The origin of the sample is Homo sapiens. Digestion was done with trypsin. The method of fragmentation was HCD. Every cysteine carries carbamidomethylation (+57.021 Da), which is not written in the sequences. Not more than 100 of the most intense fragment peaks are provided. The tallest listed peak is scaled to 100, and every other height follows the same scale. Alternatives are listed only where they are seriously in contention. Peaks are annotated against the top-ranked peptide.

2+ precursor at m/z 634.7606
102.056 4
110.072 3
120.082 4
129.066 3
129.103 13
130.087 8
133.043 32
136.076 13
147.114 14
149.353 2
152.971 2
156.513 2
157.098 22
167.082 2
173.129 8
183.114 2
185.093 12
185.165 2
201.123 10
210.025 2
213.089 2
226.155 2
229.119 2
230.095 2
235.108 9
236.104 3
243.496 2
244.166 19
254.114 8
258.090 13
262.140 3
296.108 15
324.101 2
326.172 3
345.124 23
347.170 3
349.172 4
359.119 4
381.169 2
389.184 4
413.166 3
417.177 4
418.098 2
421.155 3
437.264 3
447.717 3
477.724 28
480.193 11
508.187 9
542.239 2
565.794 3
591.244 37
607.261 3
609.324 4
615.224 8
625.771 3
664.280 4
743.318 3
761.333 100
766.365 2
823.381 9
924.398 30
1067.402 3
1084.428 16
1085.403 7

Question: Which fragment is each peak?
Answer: y1 +K = 147.114, y2 +D = 262.140, y3 +S = 349.172, y5 +EE = 607.261, y6 +G = 664.280, y7 +P = 761.333, y7^2+ = 381.169, y8 +Y = 924.398, y9 +C = 1084.428, y10^2+ +P = 591.244, b2 +SP = 185.093, b3 +C = 345.124, b4 +Y = 508.187, y1-18 = 129.103, y1-17 = 130.087, y7-18 = 743.318, y9-17 = 1067.402, b2-18 = 167.082, a2 = 157.098, a4 = 480.193, PC-28 internal = 230.095, PC internal = 258.090, CY-28 internal = 296.108, CY internal = 324.101, PGEE internal = 413.166, PCY internal = 421.155, PGEESD internal = 615.224, imm(E) = 102.056, imm(C(cam)) = 133.043, imm(Y) = 136.076

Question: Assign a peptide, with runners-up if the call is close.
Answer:
1. SPCYPGEESDK (0.99)